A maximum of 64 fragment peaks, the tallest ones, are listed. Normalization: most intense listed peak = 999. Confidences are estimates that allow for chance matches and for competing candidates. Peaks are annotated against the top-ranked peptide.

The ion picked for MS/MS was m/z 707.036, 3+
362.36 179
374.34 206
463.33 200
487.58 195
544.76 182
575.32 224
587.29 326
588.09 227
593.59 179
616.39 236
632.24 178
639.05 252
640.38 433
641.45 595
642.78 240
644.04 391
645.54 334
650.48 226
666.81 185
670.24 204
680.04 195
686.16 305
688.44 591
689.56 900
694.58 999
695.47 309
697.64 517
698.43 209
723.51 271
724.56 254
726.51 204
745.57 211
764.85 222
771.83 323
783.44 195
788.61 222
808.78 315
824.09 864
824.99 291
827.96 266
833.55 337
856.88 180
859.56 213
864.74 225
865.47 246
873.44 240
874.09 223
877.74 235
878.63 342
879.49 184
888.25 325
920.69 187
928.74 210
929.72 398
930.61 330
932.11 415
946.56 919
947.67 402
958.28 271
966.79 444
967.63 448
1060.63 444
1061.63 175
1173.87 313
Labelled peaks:
| m/z | ion |
|---|---|
| 374.34 | y3 |
| 487.58 | y4 |
| 575.32 | b5 |
| 587.29 | y10^2 or b10^2 |
| 616.39 | y5 |
| 644.04 | y11^2 |
| 745.57 | y6 |
| 808.78 | y14^2 |
| 833.55 | b7 |
| 859.56 | y7 |
| 946.56 | y8 or b8 |
| 1060.63 | b9 |
| 1061.63 | b9+i |
| 1173.87 | b10 or y10 |
ID: VYQIAEELNISNEELINK (confidence 99%)
Matched intensity: 22%
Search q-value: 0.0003
Source protein: Translation initiation factor IF-2 (infB, Q18BH4)
Taxon: Clostridioides difficile
Observed mass: 2118.086 Da
Residues whose order the peaks leave open: V1-I4, L8-N9, I10-S11, I16-K18

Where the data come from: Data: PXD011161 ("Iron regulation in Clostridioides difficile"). Taxon: Clostridioides difficile 050-P50-2011. Cells lysed by sonication in urea/thiourea/CHAPS buffer, acetone precipitation, SDS-PAGE with lanes cut into 10 slices, in-gel trypsin digestion; nanoLC (self-packed C18, 80 min acetic acid/acetonitrile gradient) on an Orbitrap Elite. Digested with trypsin. Instrument: LTQ Orbitrap Elite (fragmentation by CID). Fragments were measured at unit resolution, so match them within 0.5 m/z.